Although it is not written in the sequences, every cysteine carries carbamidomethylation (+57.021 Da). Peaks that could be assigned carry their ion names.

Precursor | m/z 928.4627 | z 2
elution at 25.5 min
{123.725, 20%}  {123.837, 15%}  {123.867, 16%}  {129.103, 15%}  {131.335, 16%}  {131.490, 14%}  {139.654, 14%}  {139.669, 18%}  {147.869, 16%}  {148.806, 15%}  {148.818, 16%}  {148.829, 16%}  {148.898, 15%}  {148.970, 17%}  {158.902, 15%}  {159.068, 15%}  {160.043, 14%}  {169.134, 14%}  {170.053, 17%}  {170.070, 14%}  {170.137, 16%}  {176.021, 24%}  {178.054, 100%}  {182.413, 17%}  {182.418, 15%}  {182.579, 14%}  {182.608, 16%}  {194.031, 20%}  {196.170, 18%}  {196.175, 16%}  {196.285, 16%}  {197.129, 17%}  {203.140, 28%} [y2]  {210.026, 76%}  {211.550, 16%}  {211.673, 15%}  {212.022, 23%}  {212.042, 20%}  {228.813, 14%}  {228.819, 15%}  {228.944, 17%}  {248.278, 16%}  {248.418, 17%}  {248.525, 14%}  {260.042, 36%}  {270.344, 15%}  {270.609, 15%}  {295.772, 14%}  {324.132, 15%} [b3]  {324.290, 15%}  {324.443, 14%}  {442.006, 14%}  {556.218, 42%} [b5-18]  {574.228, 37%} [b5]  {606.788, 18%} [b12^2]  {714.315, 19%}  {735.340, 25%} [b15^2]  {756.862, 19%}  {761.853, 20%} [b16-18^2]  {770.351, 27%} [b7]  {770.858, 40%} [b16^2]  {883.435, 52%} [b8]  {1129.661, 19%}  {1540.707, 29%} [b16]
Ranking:
- GHESYPVITGNGAEGAIIA (90%)
Modifications: none
Elemental formula: C81H126N22O28
Error: -0.2 ppm
Intensity explained: 25%
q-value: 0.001
Residues whose order the peaks leave open: G1-E3, S4-Y5, P6-V7, T9-G12, A13-G15, I18-A19

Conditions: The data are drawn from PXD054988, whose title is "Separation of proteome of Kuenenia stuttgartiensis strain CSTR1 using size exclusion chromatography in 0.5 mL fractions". The origin of the sample is Candidatus Kuenenia stuttgartensis. The protease used was trypsin. Spectra were acquired by HCD fragmentation; the instrument was Orbitrap Fusion.